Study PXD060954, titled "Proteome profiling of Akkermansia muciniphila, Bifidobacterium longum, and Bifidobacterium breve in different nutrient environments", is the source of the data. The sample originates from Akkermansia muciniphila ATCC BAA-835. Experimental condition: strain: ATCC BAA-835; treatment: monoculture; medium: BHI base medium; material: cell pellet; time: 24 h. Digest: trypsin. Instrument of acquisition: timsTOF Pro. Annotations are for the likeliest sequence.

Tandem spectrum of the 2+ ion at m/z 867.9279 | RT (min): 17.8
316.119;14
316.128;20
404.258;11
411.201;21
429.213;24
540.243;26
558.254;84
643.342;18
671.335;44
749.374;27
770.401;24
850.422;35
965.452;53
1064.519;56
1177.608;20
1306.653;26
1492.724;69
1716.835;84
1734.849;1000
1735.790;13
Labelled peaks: y3 = 404.258 | y6 = 749.374 | y7 = 850.422 | y8 = 965.452 | y9 = 1064.519 | y10 = 1177.608 | y11 = 1306.653 | y12 = 1492.724 | b3 = 429.213 | b4 = 558.254 | b5 = 671.335 | b6 = 770.401 | b3-H2O = 411.201 | b4-H2O = 540.243 | a5 = 643.342 | precursor = 1734.849
What it could be:
#1 ELWEIVDTSEETRK | 99%
Modified residues: none; Chemical formula: C75H119N19O28; Calculated mass: 1733.8472 Da; Error: -3.4 ppm; Intensity explained: 92%; Protein: Glycosyl hydrolase family 109 protein 1 (Amuc_0017, B2UL75); Residues: 184-197; Organism: Akkermansia muciniphila; Observed mass: 1733.841 Da; Order taken from the database: E1-L2, S9-E11, T12-K14